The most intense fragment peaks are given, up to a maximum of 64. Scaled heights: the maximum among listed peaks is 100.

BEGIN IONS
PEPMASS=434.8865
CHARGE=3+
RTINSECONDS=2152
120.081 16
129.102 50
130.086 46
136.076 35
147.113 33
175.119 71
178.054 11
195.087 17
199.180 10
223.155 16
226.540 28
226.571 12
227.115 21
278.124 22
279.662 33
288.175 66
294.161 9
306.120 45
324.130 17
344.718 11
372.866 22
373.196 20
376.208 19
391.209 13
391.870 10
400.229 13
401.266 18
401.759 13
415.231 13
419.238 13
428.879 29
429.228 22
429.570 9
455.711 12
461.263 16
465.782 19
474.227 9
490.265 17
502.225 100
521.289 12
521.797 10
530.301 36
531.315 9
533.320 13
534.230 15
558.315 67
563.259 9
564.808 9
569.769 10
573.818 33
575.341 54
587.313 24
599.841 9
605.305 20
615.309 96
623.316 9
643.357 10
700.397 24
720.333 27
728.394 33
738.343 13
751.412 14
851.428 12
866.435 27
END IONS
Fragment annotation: 129.102 = y1-18; 130.086 = y1-17; 136.076 = imm(Y); 147.113 = y1; 306.120 = b3-18; 324.130 = b3; 372.866 = y9^3+; 376.208 = y6^2+; 391.870 = y10^3+; 428.879 = precursor-18^3+; 455.711 = b8-18^2+; 490.265 = y8^2+; 534.230 = b5-18; 569.769 = b10-18^2+; 587.313 = y10^2+; 751.412 = y6; 866.435 = y7
Call: EGHIDGYRIDK
Confidence: 99%
Mods: none | Calculated monoisotopic mass: 1301.6364 Da | Matched intensity: 27% | Backbone bonds with an ion: 6 of 10 | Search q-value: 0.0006 | Neutral mass: 1301.638 Da

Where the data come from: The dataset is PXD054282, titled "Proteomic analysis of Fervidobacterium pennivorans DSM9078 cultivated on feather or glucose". Species: Fervidobacterium pennivorans DSM 9078. Conditions of this sample: strain: DSM 9078; genome: CP003260. The peptides come from proteins digested with trypsin. Data acquired on Orbitrap Exploris 480.